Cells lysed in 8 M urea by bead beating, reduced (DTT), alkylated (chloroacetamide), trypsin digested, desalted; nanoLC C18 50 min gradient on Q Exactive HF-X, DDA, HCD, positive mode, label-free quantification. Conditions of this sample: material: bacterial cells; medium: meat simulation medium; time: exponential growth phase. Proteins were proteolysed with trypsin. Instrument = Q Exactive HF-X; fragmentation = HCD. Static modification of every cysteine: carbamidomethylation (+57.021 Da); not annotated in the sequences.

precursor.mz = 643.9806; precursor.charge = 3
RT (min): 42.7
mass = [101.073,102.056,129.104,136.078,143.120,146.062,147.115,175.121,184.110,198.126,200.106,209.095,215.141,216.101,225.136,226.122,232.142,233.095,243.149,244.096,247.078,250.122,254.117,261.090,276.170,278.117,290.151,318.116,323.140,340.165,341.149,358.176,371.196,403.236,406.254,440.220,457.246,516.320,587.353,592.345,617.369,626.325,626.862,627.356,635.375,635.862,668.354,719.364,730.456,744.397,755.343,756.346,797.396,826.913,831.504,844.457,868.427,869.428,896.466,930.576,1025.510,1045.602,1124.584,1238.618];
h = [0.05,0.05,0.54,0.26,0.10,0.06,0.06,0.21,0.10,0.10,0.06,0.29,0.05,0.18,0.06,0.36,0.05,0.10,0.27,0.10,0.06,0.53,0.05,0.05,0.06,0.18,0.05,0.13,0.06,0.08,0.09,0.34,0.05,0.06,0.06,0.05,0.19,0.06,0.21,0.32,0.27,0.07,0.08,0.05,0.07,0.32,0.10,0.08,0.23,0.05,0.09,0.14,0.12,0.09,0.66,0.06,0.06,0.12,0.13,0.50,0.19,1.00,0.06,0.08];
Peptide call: NYSQAQNVEVEFDMKK (confident)
Modifications: none
Calculated mass: 1928.8938 Da
From protein: Transcription termination/antitermination protein NusA (nusA, A0AAW9JU36)
Taxon: Carnobacterium maltaromaticum
Neutral mass: 1928.920 Da
Peaks accounted for: 147.115 y1, 406.254 y3, 668.354 y5, 797.396 y6, 896.466 y7, 1025.510 y8, 1124.584 y9, 1238.618 y10, 719.364 y12^2, 826.913 y14^2, 278.117 b2, 129.104 y1-H2O, 440.220 y7-NH3^2, 261.090 b2-NH3, 250.122 a2, 101.073 immonium Q, 102.056 immonium E, 136.078 immonium Y
Another precursor seems to contribute: NKDVTITLIDR, 2+, precursor 644.38. Ions: 175.121 y1, 243.149 b2, 290.151 y2, 358.176 b3, 403.236 y3, 457.246 b4, 516.320 y4, 617.369 y5, 730.456 y6, 831.504 y7, 930.576 y8, 1045.602 y9